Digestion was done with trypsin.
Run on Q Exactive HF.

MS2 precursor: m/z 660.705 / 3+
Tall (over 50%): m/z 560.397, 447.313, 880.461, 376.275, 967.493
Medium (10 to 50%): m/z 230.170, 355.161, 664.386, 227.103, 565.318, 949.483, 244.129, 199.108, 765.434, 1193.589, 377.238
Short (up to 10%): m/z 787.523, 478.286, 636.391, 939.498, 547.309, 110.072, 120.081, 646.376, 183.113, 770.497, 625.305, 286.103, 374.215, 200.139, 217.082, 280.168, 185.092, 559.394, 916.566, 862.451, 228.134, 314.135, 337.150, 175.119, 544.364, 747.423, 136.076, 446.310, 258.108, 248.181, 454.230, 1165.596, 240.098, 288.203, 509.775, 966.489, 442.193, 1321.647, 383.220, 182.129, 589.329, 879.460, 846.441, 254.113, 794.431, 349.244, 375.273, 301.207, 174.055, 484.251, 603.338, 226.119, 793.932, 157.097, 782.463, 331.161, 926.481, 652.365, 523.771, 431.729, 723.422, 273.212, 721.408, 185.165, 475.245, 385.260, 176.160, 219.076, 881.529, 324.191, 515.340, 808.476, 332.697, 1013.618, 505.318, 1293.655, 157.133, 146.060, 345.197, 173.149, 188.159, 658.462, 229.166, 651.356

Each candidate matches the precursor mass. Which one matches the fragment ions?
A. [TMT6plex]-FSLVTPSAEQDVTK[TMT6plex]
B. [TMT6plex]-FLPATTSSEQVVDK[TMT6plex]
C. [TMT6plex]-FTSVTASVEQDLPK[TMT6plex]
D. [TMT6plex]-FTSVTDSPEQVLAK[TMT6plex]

[TMT6plex]-FTSVTDSPEQVLAK[TMT6plex] (D). The b and y ion matches total 2 for A, 2 for B, 6 for C and 15 for D.

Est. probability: 0.99
Peak assignments: 376.275 (y1), 447.313 (y2), 560.397 (y3), 787.523 (y5), 916.566 (y6), 1013.618 (y7), 377.238 (b1), 478.286 (b2), 565.318 (b3), 664.386 (b4), 765.434 (b5), 880.461 (b6), 967.493 (b7), 1193.589 (b9), 1321.647 (b10), 770.497 (y5-NH3), 793.932 (y13-NH3++), 547.309 (b3-H2O), 646.376 (b4-H2O), 747.423 (b5-H2O), 862.451 (b6-H2O), 949.483 (b7-H2O), 349.244 (a1), 636.391 (a4), 939.498 (a7), 1165.596 (a9), 1293.655 (a10), 157.097 (int. SP-CO), 185.092 (int. SP), 199.108 (int. PE-CO), 200.139 (int. QV-CO), 217.082 (int. TD), 227.103 (int. PE), 228.134 (int. QV), 240.098 (int. EQ-H2O), 258.108 (int. EQ), 314.135 (int. SPE), 337.150 (int. PEQ-H2O), 355.161 (int. PEQ), 442.193 (int. SPEQ), 454.230 (int. PEQV), 120.081 (imm. F), 230.170 (cleaved tag), 794.431 (y13-NH3++ iso1)